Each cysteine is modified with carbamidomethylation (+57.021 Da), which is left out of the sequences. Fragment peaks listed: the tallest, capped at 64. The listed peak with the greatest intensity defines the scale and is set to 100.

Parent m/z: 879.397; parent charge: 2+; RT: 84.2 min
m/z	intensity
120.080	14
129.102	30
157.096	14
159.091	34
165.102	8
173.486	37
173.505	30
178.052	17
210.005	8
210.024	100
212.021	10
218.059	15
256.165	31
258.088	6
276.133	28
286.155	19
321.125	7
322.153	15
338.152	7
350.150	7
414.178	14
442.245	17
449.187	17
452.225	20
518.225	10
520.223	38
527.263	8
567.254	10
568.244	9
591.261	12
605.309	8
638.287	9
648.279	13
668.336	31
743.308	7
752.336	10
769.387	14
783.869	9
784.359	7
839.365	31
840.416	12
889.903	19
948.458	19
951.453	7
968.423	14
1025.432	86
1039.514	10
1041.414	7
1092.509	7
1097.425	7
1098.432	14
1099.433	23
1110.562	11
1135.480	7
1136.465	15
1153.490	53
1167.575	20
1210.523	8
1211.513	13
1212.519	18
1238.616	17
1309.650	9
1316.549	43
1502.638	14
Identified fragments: {"y_3": 452.225, "y_4": 567.254, "y_5": 638.287, "y_6": 752.336, "y_7": 839.365, "y_9": 1025.432, "y_10": 1153.490, "y_11": 1316.549, "y_12": 1502.638, "b_2": 157.096, "b_3": 256.165, "b_4": 442.245, "b_5": 605.309, "y_10-18": 1135.480, "y_10-17": 1136.465, "y_10-18^2+": 568.244, "y_12-17^2+": 743.308, "a_2": 129.102, "immonium W": 159.091}
Proposed peptide: GVVWYQGESNADYNR
ID confidence: 99%
Modifications: none
Molecular formula: C77H108N22O26
Monoisotopic mass: 1756.7805 Da
Bond coverage: 10 of 14
Source protein: Sialate O-acetylesterase (Siae, P70665)
Protein positions: 298-312
Protein's organism: Mus musculus

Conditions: Sampled organism(s): Mus musculus. Protein digestion was performed with trypsin. MS2 spectra: HCD, acquired on Orbitrap Fusion Lumos.